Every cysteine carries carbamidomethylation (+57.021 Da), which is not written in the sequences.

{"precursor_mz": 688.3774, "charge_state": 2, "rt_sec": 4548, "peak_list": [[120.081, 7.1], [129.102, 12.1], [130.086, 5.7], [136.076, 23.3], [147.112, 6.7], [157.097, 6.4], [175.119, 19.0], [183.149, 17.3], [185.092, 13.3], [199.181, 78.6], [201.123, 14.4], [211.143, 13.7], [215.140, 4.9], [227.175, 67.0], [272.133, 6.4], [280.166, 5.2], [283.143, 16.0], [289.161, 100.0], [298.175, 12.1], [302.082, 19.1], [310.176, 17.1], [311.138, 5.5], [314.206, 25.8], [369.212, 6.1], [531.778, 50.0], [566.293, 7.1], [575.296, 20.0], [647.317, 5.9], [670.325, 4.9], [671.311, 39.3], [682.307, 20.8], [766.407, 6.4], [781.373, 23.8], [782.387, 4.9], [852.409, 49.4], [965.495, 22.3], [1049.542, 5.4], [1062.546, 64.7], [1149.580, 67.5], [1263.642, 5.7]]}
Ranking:
- ILSPLAVNEEYK: very high
Theoretical neutral mass: 1374.7395 Da | Explained intensity: 72% | Cleavages seen: 8 of 11 | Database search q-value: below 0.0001 | Observed mass: 1374.740 Da
Peak labels:
147.112  y1
310.176  y2
682.307  y5
781.373  y6
852.409  y7
965.495  y8
1062.546  y9
531.778  y9^2
1149.580  y10
575.296  y10^2
227.175  b2
314.206  b3
129.102  y1-H2O
130.086  y1-NH3
566.293  y10-H2O^2
199.181  a2
157.097  SP-CO internal
183.149  PL-CO internal
185.092  SP internal
201.123  LS internal
211.143  PL internal
280.166  LSP-H2O internal
298.175  LSP internal
369.212  SPLA internal
136.076  imm(Y)

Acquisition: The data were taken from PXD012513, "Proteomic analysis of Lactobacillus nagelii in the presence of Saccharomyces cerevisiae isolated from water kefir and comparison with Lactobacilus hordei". Recorded for this sample: organism: Liquorilactobacillus hordei; strain: TMW 1.1822; material: whole culture cells; treatment: none (single culture); time: 10 hour; medium: water kefir medium. Digestion was done with trypsin. Instrument = Q Exactive HF; fragmentation = HCD.